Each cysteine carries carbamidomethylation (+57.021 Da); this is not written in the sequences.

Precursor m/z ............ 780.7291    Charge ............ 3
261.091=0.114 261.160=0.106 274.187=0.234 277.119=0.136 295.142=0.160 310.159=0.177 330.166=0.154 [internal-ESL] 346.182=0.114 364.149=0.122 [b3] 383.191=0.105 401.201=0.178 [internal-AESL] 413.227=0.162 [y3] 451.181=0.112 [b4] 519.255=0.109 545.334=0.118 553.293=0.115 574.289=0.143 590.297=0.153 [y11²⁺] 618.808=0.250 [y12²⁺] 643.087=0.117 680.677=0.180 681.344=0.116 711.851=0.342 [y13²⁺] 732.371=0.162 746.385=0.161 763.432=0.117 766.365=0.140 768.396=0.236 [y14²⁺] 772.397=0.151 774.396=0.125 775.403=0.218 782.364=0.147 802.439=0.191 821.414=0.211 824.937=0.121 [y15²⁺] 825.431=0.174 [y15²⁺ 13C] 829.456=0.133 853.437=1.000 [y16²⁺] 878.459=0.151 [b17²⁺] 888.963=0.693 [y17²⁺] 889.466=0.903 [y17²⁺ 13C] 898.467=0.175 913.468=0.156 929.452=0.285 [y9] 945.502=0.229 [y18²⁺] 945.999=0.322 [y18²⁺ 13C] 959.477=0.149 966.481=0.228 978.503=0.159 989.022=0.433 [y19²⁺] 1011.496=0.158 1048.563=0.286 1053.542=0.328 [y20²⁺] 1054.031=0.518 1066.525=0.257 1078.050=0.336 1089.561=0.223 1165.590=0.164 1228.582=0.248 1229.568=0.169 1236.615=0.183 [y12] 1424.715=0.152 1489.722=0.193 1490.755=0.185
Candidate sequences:
1. YAESLAGLIWGLHSGLSGDTHR (99%)
Elemental formula: C104H158N30O32; Theoretical neutral mass: 2339.1658 Da; Taxon: Myxococcus xanthus; Neutral mass: 2339.165 Da

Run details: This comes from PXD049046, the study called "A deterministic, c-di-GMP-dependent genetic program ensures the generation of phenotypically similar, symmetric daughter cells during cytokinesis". organism=Myxococcus xanthus. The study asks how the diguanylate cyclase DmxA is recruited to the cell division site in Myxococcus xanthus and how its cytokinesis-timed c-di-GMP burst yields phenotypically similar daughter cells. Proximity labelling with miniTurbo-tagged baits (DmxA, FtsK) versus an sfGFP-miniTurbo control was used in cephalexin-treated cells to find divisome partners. Recorded for this sample: material: cells; treatment: biotin 100 µM and cephalexin 35 µg/ml; time: 4 h; medium: 1% CTT liquid medium; extract: streptavidin enrichment of biotinylated proteins, on-bead tryptic digest. enzyme=trypsin. Precursors were fragmented using HCD; instrument: Orbitrap Exploris 480.